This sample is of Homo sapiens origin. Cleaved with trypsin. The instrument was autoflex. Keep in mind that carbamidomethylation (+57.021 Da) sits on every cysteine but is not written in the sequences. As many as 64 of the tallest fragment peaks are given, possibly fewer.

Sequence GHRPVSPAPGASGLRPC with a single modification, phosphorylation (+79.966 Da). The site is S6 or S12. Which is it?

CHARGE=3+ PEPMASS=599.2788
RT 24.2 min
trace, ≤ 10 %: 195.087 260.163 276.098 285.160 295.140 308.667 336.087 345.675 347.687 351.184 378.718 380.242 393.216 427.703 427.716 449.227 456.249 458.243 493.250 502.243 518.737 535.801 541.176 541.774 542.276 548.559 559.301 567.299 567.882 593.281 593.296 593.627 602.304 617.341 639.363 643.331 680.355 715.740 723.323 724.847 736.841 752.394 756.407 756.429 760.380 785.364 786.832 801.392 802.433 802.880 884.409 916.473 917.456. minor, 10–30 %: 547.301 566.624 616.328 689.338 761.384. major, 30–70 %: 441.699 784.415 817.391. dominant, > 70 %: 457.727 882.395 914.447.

site: S6 | peptide: GHRPVS[+79.9663]PAPGASGLRPC. The observation of y9++ at 457.727, b8 at 882.395 and y9 at 914.447 is consistent with S6 and inconsistent with S12.

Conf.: secure, 99%
Identified fragments:
b2: 195.087
y2: 276.098
b6-H3PO4++: 308.667
b3: 351.184
b8++: 441.699
y9++: 457.727
y10++: 493.250
b10++: 518.737
y11++: 541.774
b5: 547.301
precursor-H3PO4+++: 566.624
precursor-H2O+++: 593.281
y5: 602.304
b6-H3PO4: 616.328
y6: 689.338
y14++: 723.323
y15-H3PO4++: 752.394
y7: 760.380
b8-H3PO4: 784.415
y15++: 801.392
y8: 817.391
b8: 882.395
y9: 914.447